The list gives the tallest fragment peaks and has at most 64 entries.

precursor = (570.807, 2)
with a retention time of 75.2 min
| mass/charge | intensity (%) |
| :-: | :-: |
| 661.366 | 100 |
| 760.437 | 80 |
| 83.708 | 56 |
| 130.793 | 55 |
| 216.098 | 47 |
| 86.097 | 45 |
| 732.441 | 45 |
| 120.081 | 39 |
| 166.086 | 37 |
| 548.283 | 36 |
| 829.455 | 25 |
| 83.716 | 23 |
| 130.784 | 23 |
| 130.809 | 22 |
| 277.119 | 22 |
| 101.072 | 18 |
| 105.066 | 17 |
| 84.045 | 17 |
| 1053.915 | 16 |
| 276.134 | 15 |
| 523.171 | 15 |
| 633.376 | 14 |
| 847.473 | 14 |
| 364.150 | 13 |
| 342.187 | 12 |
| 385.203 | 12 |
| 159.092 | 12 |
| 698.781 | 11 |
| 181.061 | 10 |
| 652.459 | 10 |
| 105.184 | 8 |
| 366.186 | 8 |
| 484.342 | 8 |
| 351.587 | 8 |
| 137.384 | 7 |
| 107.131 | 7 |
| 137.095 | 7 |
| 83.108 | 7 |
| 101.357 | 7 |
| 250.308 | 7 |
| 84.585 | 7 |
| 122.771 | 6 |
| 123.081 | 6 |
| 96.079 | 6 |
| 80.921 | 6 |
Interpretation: RYVEIVSQF, near certain
Modified residues: none
Chemical formula: C53H81N13O15
Calculated mass: 1139.5975 Da
Explained intensity: 59%
Protein match: Vacuolar protein sorting-associated protein 41 homolog (VPS41, P49754)
Species: Homo sapiens
Observed mass: 1139.599 Da
Peak assignments: 84.045 -> Imm-E-H2O, 86.097 -> Imm-L/I, 101.072 -> Imm-Q, 120.081 -> Imm-F, 166.086 -> y1, 216.098 -> int SQ, 276.134 -> y2-H2O, 277.119 -> y2-NH3, 364.150 -> y3-NH3, 548.283 -> b4, 633.376 -> a5, 661.366 -> b5, 732.441 -> a6, 760.437 -> b6, 829.455 -> b7-H2O, 847.473 -> b7

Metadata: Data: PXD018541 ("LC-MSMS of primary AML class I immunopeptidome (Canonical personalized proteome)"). The sample material stems from Homo sapiens. Sample details: material: leukemic blasts; clinical group: acute myeloid leukemia; extract: MHC class I peptides. These are peptides measured without any protease digest. Instrument = Q Exactive HF.